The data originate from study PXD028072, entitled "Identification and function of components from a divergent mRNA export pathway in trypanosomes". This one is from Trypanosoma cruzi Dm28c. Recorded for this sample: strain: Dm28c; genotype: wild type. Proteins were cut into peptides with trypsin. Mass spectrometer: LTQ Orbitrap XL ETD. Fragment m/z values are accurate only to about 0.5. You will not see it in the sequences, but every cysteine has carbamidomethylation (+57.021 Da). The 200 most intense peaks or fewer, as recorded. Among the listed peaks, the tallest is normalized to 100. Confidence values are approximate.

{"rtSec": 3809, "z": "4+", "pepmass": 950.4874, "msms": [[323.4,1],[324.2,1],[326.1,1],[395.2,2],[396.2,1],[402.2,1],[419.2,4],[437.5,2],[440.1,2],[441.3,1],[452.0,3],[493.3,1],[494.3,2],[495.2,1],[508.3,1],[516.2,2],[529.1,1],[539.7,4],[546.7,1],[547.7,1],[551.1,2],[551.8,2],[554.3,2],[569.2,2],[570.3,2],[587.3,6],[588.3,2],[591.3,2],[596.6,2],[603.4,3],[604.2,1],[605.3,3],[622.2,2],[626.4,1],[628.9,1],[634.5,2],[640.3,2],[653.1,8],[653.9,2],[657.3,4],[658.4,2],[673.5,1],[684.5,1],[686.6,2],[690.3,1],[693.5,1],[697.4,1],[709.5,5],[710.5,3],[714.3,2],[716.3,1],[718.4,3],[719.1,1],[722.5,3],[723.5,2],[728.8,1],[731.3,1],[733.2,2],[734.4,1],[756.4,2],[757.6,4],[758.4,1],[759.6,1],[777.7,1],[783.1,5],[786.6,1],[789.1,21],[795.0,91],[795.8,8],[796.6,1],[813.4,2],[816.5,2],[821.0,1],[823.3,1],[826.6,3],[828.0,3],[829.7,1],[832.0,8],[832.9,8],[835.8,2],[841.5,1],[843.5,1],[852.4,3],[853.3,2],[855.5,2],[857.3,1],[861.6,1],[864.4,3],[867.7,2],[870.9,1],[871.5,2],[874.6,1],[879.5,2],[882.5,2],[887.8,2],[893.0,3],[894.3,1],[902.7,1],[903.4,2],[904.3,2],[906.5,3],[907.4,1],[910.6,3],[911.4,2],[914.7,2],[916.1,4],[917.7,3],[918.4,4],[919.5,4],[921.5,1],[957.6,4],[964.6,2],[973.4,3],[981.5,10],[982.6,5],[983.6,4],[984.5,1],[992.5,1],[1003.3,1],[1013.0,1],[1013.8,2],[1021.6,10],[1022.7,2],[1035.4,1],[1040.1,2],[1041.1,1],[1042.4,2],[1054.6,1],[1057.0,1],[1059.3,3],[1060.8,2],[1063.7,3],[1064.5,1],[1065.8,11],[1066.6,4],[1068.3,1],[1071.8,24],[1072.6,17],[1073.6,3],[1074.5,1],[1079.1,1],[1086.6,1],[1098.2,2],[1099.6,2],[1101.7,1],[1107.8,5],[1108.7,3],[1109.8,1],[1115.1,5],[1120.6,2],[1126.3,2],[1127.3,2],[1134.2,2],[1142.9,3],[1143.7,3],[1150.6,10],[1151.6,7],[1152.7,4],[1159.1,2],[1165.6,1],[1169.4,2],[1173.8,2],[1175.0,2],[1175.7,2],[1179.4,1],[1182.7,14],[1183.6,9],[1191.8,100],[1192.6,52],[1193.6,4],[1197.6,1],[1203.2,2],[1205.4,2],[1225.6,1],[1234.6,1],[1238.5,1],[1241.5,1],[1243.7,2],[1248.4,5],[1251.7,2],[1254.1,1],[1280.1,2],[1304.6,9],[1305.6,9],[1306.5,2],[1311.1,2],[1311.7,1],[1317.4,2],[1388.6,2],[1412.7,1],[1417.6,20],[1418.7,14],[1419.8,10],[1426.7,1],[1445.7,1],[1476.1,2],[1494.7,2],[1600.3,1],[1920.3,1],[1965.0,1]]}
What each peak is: 419.2 y3 | 587.3 b6 | 588.3 b6 isotope | 722.5 y13^2+ | 789.1 y23-H2O^3+ or y23-NH3^3+ | 795.0 y23^3+ | 832.9 y24^3+ | 852.4 b9 | 853.3 b9 isotope | 981.5 b10 | 982.6 b10 isotope | 1021.6 y19^2+ | 1065.8 y31-H2O^3+ | 1071.8 y31^3+ or y20^2+ | 1107.8 y21^2+ | 1182.7 y23-H2O^2+ | 1191.8 y23^2+ | 1248.4 y24^2+ | 1304.6 b13 or y25^2+ | 1417.6 b14 | 1418.7 b14 isotope
Putative IDs: {"ALASDEPPAEPLLIPAATEGNGLQGATLEPANRDPFR": "fairly confident, 90%"}
Modified residues: none
Elemental formula: C166H264N46O56
Monoisotopic mass: 3797.9224 Da
Matched intensity: 45%
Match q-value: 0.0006
Protein's organism: Trypanosoma cruzi
Observed mass: 3797.920 Da